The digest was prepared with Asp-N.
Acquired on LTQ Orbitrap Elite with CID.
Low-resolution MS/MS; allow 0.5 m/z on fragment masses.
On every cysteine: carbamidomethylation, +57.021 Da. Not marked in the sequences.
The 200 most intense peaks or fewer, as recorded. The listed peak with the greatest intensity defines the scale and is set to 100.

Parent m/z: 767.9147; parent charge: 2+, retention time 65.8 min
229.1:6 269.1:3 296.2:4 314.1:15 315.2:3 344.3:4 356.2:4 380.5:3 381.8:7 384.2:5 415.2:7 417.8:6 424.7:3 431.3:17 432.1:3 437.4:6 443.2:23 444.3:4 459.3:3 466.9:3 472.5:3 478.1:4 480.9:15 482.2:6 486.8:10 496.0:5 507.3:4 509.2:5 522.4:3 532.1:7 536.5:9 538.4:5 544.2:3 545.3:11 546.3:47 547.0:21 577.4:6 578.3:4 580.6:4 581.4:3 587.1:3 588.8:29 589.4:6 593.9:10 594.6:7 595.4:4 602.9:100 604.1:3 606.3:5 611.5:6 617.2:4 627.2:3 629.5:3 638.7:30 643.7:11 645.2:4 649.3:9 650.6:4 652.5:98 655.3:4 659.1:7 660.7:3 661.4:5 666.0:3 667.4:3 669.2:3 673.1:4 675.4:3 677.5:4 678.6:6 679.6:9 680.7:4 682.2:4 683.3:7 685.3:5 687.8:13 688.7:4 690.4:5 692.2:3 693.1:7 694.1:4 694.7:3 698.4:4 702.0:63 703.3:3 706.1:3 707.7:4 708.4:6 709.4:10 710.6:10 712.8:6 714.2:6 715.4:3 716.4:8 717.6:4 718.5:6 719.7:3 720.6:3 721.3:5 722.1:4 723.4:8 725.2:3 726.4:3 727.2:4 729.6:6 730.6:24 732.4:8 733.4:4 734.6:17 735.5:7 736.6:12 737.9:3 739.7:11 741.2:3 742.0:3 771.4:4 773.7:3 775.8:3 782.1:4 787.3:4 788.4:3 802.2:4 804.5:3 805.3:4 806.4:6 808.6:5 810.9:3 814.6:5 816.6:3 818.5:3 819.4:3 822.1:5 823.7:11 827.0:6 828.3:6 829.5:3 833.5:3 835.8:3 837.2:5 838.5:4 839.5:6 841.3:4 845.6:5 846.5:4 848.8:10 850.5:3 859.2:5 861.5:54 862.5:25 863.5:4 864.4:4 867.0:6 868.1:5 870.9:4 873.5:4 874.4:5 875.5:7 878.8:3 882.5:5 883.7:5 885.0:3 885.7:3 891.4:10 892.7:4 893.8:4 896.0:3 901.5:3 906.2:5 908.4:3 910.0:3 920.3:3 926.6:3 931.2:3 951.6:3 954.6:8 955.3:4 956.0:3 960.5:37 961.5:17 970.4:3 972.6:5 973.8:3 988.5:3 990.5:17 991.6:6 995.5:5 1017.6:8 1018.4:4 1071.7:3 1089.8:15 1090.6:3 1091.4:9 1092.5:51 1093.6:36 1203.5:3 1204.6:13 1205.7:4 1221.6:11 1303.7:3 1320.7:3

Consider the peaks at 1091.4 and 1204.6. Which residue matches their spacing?
The residue mass of leucine or isoleucine (L/I) is 113.1, which matches the gap of 113.2.

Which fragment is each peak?
709.4 y8, 995.5 y11, 1092.5 y12, 547.0 y12^2, 1221.6 y13, 1320.7 y14, 314.1 b3, 443.2 b4, 627.2 b6, 954.6 b10, 1091.4 b11, 546.3 b11^2, 1204.6 b12, 602.9 b12^2, 702.0 b14^2, 891.4 y10-NH3, 415.2 a4, 652.5 b13^2 or y7, 1093.6 y12+i, 1205.7 b12+i

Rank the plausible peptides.
DVVEPSAKGAHLVVGG
Chance of being right: 99%
Could also be: -